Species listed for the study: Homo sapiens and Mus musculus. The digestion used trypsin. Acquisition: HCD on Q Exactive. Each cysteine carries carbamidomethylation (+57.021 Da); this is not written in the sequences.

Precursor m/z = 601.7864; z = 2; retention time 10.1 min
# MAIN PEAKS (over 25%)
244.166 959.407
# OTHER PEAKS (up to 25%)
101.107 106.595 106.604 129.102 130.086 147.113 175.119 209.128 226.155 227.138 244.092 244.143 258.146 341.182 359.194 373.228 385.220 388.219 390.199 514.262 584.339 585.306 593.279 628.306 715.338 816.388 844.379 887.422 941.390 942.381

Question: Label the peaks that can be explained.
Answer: 147.113 y1+ +K; 244.166 y2+ +P; 359.194 y3+ +D; 385.220 b3+ +REV; 514.262 b4+ +E; 628.306 b5+ +N; 715.338 b6+ +S; 844.379 b7+ +E; 959.407 b8+ +D; 129.102 y1-H2O+; 130.086 y1-NH3+; 226.155 y2-H2O+; 227.138 y2-NH3+; 341.182 y3-H2O+; 941.390 b8-H2O+; 942.381 b8-NH3+; 816.388 a7+; 593.279 parent-NH3++; 244.092 int EN; 101.107 Imm-K

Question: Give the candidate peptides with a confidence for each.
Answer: REVENSEDPK
Match probability: 99%

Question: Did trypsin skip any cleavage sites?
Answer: The sequence shows 1: after R1.

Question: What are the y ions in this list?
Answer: y1, y2 and y3.